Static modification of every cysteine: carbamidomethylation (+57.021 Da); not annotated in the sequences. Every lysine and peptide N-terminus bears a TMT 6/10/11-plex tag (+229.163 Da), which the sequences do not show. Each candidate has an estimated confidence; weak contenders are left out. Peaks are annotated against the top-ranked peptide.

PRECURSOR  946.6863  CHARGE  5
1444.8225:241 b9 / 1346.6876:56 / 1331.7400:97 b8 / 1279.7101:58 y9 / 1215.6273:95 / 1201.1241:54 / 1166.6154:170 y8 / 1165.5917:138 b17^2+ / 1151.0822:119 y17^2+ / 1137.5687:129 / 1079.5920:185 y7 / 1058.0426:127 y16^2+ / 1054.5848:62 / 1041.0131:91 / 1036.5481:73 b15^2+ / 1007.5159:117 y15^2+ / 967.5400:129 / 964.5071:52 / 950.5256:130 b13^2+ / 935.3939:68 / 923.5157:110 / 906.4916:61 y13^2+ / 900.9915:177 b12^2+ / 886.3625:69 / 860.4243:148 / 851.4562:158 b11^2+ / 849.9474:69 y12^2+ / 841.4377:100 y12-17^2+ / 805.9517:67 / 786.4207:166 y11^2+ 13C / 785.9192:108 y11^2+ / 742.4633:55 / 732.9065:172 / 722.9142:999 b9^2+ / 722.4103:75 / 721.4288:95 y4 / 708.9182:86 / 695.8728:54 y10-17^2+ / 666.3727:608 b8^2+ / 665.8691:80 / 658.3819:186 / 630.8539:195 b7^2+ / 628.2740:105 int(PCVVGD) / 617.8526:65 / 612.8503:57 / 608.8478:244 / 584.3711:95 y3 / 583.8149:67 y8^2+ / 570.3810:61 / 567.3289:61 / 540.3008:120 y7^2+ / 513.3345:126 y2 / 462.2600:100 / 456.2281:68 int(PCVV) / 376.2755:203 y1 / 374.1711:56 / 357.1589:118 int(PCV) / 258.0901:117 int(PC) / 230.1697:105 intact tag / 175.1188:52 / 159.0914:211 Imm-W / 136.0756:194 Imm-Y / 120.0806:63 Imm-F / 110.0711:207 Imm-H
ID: DLKGQMEAIPCVVGDEEVWTSDIQYQLSPFNHAHK
How sure: 0.99
Modifications: only the fixed ones; Chemical formula: C202[13C]12H329N50[15N]3O63S2; Calculated monoisotopic mass: 4728.3925 Da; Precursor mass error: +0.6 ppm; Bonds covered: 21 of 34; Observed mass: 4728.395 Da; Stretches of unproven order: D1-E7, P10-C11, G14-D15, S21-D22, Y25-Q26, P29-N31

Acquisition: Sample species: Mus musculus. Sample conditions: strain: C57BL/6N; sex: male and female mixed in TMT set. Proteins were subjected to digestion with trypsin. These are HCD spectra acquired on Orbitrap Exploris 240.